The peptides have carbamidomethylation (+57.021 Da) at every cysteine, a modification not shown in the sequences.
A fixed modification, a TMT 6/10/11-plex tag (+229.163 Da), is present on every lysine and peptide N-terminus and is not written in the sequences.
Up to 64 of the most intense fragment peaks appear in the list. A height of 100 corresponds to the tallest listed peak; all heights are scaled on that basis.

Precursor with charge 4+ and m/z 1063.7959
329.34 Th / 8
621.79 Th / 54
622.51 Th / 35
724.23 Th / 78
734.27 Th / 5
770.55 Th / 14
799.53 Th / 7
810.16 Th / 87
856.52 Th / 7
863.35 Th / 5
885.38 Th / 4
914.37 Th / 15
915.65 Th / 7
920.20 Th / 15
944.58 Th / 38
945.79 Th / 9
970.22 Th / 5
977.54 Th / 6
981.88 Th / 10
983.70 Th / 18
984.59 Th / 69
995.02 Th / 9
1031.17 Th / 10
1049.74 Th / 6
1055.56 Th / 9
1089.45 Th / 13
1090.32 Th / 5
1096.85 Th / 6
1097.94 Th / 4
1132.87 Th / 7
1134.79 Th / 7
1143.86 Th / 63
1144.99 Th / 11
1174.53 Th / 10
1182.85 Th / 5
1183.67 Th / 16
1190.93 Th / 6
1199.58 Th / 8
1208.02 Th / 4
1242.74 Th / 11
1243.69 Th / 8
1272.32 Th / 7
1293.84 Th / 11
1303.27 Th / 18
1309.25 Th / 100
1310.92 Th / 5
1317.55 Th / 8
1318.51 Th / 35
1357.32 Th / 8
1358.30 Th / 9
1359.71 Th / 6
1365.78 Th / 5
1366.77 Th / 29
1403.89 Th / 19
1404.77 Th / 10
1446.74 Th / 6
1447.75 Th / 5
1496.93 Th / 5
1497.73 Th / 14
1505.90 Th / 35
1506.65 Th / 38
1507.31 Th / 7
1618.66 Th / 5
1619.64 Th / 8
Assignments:
| m/z | ion |
|---|---|
| 734.27 | y4 |
| 863.35 | y5 |
| 1089.45 | y7 |
| 1446.74 | y8 |
| 724.23 | y8^2 |
| 810.16 | y10^2 |
| 944.58 | y13^2 |
| 995.02 | y14^2 |
| 1143.86 | y17^2 |
| 1357.32 | y22^2 |
| 1505.90 | y25^2 |
| 1190.93 | y28^3 |
| 329.34 | b1 |
| 1242.74 | b7 |
| 621.79 | b7^2 |
| 920.20 | b14^2 |
| 1132.87 | b18^2 |
| 1317.55 | b22^2 |
| 1403.89 | b24^2 |
| 1055.56 | b25^3 |
| 1134.79 | y17-18^2 |
| 1496.93 | y25-18^2 |
| 770.55 | b5 or b10^2 |
| 1174.53 | b19-18^2 or b19-17^2 |
| 1090.32 | y7 M+1 |
| 1243.69 | b7 M+1 |
| 1447.75 | y8 M+1 |
Matches: {"VPQESKDPAEGNGAQPEATPGDGDKPEETQEK": "90%"}
Molecular formula: C169[13C]16H295N43[15N]4O66; Calculated mass: 4251.1590 Da; Protein: Neutral alpha-glucosidase AB (Ganab, Q8BHN3); Species: Mus musculus; Precursor neutral mass: 4251.154 Da; Residues whose order the peaks leave open: P2-E4, S5-D7, P8-E10, G11-A14, P16-A18, P20-D22, G23-D24, P26-E27, T29-K32

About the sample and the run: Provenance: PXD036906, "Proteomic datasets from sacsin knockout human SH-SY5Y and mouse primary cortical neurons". Organism of origin: Mus musculus. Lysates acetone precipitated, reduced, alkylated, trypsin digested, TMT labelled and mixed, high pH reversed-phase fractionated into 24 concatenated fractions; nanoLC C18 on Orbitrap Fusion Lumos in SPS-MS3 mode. Cleavage enzyme: trypsin. Fragmentation by CID. Fragments were measured at unit resolution, so match them within 0.5 m/z.